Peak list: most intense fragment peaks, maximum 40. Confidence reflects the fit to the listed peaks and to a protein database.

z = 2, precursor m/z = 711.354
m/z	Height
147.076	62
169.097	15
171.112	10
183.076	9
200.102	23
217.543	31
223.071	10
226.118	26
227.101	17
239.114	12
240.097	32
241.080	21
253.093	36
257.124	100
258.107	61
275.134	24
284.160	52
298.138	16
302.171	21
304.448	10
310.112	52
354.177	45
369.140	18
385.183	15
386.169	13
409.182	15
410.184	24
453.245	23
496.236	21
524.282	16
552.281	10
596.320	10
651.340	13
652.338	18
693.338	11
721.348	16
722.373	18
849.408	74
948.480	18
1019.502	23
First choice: APEPTPQQVAQQQ (0.99)
Share of listed intensity explained: 55%
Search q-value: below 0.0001
Observed mass: 1420.693 Da
Peak annotations: 147.076 [y1], 275.134 [y2], 169.097 [b2], 298.138 [b3], 496.236 [b5], 721.348 [b7], 849.408 [b8], 948.480 [b9], 1019.502 [b10], 257.124 [y2-18], 258.107 [y2-17], 385.183 [y3-18], 386.169 [y3-17], 354.177 [int PQQ], 453.245 [int PQQV], 524.282 [int PQQVA], 651.340 [int PTPQQV], 652.338 [int PQQVAQ]

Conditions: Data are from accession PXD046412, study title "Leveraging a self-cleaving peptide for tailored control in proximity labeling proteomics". In terms of species, the sample is from Homo sapiens. Peptides were generated by digestion with trypsin. Mass spectrometer used: Q Exactive HF. Fragments with a clear isotope pattern were recalculated as singly charged ions.